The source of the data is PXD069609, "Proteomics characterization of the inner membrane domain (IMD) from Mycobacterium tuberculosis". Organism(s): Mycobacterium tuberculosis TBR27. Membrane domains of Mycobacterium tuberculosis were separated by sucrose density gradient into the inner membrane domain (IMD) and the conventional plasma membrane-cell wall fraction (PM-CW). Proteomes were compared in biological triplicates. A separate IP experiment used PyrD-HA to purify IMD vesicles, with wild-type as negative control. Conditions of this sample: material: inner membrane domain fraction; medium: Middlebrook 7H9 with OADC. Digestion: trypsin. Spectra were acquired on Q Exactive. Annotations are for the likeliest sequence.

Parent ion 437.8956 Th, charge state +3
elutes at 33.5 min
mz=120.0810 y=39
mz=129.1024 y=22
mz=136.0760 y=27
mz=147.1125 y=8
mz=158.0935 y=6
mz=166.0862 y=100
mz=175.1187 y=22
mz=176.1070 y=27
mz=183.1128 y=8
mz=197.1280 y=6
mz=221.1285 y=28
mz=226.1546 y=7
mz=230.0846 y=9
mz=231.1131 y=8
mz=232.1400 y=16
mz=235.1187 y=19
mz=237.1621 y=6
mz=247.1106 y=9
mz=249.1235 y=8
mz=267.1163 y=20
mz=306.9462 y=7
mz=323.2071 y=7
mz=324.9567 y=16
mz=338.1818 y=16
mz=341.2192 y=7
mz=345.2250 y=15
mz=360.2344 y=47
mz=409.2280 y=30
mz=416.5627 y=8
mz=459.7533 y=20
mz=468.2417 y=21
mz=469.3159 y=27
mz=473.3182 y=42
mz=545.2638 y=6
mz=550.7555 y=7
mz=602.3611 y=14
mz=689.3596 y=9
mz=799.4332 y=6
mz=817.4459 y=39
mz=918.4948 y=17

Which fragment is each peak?
120.0810  F immonium
129.1024  y1-H2O
147.1125  y1
183.1128  b2-CH4SO
237.1621  y4^2+
247.1106  b2
360.2344  y3
409.2280  y8^2+
416.5627  prec-CH4SO^3+
459.7533  y9^2+
473.3182  y4
545.2638  b6-CH4SO
602.3611  y5
799.4332  y8-H2O
817.4459  y8
918.4948  y9

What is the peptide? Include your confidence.
1. VM[+15.9949]FTGGTEIGRK (confidence 0.99)

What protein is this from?
Aldehyde dehydrogenase (calB, A0A0U0QLZ5), residues 228 to 239; the same sequence is also encoded elsewhere (other genes: 2).